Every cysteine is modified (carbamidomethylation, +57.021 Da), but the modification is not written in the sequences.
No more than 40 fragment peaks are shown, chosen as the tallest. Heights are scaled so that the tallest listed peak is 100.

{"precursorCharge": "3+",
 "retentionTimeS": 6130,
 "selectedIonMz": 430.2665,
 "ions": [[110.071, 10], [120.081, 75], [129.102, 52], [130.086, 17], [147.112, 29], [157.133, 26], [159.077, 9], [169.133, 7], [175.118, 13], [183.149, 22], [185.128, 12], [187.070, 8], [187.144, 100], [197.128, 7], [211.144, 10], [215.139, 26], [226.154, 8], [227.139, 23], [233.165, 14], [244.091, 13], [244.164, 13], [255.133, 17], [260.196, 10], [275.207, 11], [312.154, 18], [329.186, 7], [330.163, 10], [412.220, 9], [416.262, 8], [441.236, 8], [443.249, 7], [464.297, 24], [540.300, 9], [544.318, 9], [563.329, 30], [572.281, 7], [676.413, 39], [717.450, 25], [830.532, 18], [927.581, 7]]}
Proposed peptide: TLFPLTEVIKK (prob. 99%)
Mods: none; Chemical formula: C62H105N13O16; Bonds covered: 6 of 10; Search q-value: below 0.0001; Source protein: X-ray repair cross-complementing protein 5 (Xrcc5, P27641); Protein positions: 535-545; Protein's organism: Mus musculus; Measured neutral mass: 1287.778 Da; Order taken from the database: T1-L2, T6-I9
Explained peaks: imm F 120.081 | y1-H2O 129.102 | y1-NH3 130.086 | y1 147.112 | int. PL-CO 183.149 | a2 187.144 | b2-H2O 197.128 | int. PL 211.144 | b2 215.139 | y2 275.207 | int. TEV-H2O 312.154 | int. TEV 330.163 | int. PLTE 441.236 | int. LTEV 443.249 | y8^2+ 464.297 | int. PLTEV 540.300 | b10-NH3^2+ 563.329 | y6 717.450 | y7 830.532 | y8 927.581

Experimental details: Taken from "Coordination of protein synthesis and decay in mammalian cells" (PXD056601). Sample organism: Mus musculus. The protease used was trypsin. Acquisition details: instrument Orbitrap Exploris 480, fragmentation HCD.